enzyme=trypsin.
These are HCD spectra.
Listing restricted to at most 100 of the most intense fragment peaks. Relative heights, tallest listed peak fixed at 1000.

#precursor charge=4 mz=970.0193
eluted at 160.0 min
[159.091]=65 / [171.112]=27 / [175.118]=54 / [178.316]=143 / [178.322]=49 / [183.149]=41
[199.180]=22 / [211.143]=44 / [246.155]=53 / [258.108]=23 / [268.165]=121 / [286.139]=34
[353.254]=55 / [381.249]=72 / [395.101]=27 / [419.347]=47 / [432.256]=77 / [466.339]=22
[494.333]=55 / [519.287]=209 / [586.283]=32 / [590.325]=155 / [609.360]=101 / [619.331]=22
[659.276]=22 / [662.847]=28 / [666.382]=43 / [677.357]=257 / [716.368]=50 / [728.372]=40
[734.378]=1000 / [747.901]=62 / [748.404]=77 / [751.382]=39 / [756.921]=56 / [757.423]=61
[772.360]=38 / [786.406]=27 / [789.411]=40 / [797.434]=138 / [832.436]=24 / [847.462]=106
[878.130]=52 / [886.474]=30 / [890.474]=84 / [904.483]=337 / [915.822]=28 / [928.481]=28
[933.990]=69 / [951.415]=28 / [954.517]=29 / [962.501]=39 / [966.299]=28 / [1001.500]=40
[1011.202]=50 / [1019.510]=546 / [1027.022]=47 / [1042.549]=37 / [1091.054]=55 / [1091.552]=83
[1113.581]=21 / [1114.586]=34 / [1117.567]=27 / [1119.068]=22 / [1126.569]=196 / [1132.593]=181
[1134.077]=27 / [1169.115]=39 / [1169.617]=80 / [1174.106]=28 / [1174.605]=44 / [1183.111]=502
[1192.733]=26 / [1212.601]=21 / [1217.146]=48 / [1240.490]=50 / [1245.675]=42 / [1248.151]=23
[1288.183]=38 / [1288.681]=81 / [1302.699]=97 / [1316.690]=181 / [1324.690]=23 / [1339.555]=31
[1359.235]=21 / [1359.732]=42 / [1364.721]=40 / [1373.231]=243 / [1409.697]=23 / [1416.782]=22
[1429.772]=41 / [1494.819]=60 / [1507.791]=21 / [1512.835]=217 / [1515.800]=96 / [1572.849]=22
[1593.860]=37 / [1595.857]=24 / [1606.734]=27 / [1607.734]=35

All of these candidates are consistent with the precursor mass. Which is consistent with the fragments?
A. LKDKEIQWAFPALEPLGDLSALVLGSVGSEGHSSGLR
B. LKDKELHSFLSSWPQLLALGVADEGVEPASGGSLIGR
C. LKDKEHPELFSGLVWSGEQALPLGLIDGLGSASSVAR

Choice C (LKDKEHPELFSGLVWSGEQALPLGLIDGLGSASSVAR). Looking at matched b and y ions, we get 4 for A, 2 for B and 36 for C.

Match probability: 99%
Peak annotations:
imm(W)	159.091
GL internal	171.112
y1+	175.118
LP-CO internal	183.149
LP internal	211.143
y2+	246.155
EQ internal	258.108
PLG internal	268.165
IDG internal	286.139
LPLG internal	381.249
y4+	432.256
PLGLI internal	494.333
y5+	519.287
y6+	590.325
PLGLID internal	609.360
b10++	619.331
b11++	662.847
y7+	677.357
y8-H2O+	716.368
y8+	734.378
b13++	747.901
y16-NH3++	748.404
b20+++	751.382
y16++	756.921
y16++ isotope	757.423
b14++	797.434
y9+	847.462
b24+++	878.130
y10-H2O+	886.474
b15++	890.474
y10+	904.483
b25+++	915.822
b16++	933.990
b17++	962.501
y11-H2O+	1001.500
y11+	1019.510
b18++	1027.022
b19++	1091.054
b19++ isotope	1091.552
y12-H2O+	1114.586
b20-H2O++	1117.567
b20++	1126.569
y12+	1132.593
y23-NH3++	1134.077
b21-H2O++	1174.106
b21-NH3++	1174.605
b21++	1183.111
y13+	1245.675
b23++	1288.183
b23++ isotope	1288.681
y14+	1302.699
b24++	1316.690
b11+	1324.690
b25-NH3++	1364.721
b25++	1373.231
b26++	1429.772
y16+	1512.835
b28++	1515.800
b14+	1593.860